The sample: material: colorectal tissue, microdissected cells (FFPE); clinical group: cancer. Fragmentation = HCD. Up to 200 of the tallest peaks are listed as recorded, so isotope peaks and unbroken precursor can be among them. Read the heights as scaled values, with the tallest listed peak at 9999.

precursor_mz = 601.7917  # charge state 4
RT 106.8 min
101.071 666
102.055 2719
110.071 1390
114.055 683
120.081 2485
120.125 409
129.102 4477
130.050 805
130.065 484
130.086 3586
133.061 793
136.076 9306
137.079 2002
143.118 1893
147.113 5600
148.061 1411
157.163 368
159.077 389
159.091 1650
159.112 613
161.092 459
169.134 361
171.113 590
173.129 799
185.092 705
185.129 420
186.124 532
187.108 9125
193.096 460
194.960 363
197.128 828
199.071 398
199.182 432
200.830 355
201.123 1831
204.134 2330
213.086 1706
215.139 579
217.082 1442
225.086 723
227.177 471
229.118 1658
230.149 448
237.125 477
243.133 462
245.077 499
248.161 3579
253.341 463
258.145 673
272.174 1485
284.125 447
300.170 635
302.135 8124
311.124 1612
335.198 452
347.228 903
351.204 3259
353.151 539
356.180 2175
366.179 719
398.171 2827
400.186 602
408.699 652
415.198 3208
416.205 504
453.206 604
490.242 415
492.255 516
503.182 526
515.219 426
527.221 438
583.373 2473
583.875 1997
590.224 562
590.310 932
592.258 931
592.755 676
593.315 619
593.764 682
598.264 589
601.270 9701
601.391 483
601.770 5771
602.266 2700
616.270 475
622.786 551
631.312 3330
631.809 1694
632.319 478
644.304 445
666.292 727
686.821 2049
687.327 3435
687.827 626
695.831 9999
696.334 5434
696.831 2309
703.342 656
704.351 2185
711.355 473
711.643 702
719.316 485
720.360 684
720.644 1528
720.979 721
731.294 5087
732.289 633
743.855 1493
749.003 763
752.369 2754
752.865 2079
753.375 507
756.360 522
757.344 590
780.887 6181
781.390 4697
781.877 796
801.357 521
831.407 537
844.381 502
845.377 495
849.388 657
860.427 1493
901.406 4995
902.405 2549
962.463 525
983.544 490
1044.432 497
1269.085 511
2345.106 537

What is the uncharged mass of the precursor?
The neutral mass is 2403.138 Da, from (m/z − 1.00728) × 4.

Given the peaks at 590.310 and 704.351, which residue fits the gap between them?
The gap is 114.041, which matches asparagine (N), residue mass 114.043.

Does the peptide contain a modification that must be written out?
Negative.

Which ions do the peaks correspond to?
147.113 = y1; 248.161 = y2; 347.228 = y3; 590.310 = y5; 704.351 = y6; 631.312 = y11²⁺; 695.831 = y12²⁺; 752.369 = y13²⁺; 780.887 = y14²⁺; 229.118 = b2; 366.179 = b3; 453.206 = b4; 616.270 = b5; 731.294 = b6; 844.381 = b7; 901.406 = b8; 129.102 = y1-H2O; 130.086 = y1-NH3; 230.149 = y2-H2O; 687.327 = y6-NH3; 622.786 = y11-NH3²⁺; 686.821 = y12-H2O²⁺; 743.855 = y13-NH3²⁺; 598.264 = b5-H2O; 201.123 = a2; 143.118 = int(LG-CO); 171.113 = int(LG); 215.139 = int(IE-CO); 243.133 = int(IE); 515.219 = int(ENRD); 101.071 = Imm-Q; 102.055 = Imm-E; 110.071 = Imm-H; 136.076 = Imm-Y; 137.079 = Imm-Y 13C; 631.809 = y11²⁺ 13C; 696.334 = y12²⁺ 13C; 696.831 = y12²⁺ 13C2; 752.865 = y13²⁺ 13C; 781.390 = y14²⁺ 13C; 845.377 = b7 13C; 902.405 = b8 13C

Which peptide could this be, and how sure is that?
1. DLHSYDLGIENRDATNDQVTK, 0.99

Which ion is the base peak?
The peak at m/z 695.831 belongs to y12²⁺, i.e. the last 12 residues (ENRDATNDQVTK), charge 2+.